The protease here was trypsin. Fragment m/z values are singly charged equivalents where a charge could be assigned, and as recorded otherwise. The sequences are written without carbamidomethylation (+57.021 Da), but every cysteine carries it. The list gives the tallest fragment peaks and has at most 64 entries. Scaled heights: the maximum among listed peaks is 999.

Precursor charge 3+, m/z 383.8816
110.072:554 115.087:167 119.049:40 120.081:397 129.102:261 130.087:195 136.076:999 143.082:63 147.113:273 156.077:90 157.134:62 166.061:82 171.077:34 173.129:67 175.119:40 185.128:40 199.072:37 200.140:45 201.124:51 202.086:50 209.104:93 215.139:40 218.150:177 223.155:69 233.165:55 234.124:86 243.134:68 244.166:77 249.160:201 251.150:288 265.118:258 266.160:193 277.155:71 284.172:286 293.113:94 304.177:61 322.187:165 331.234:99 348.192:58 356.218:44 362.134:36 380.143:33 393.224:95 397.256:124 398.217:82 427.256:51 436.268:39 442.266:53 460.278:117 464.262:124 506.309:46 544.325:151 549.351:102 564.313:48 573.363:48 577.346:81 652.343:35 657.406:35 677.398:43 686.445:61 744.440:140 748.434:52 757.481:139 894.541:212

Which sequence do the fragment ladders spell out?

Precursor at m/z 383.8816 and 3+, hence neutral mass 1148.623 Da.

y-ion series, C-terminus onward, starting at 19.018 (water plus a proton):
y1 147.113: +128.095 = K
y2 284.172: +137.059 = H
y3 397.256: +113.084 = L/I
y4 544.325: +147.069 = F
y5 657.406: +113.081 = L/I
y6 744.440: +87.034 = S
Difference between MH+ and the last y ion: 405.19 = unidentified residues

The steps fix <gap 405.19>SLFLHK, where a mass stands for residues that they leave open. L = Leu or Ile.

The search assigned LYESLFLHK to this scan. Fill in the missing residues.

Gap 405.19 -> LYE (405.190)
Peptide mass: 1148.623 Da (calculated).

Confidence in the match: 99%
Assigned peaks: 110.072 [H immonium] | 120.081 [F immonium] | 129.102 [y1-H2O] | 130.087 [y1-NH3] | 136.076 [Y immonium] | 147.113 [y1] | 173.129 [internal-SL-CO] | 201.124 [internal-SL] | 223.155 [internal-LH-CO] | 249.160 [a2] | 251.150 [internal-LH] | 265.118 [internal-YE-CO] | 266.160 [y2-H2O] | 277.155 [b2] | 284.172 [y2] | 293.113 [internal-YE] | 348.192 [internal-SLF] | 362.134 [internal-YES-H2O] | 380.143 [internal-YES] | 397.256 [y3] | 398.217 [internal-FLH] | 544.325 [y4] | 657.406 [y5] | 744.440 [y6]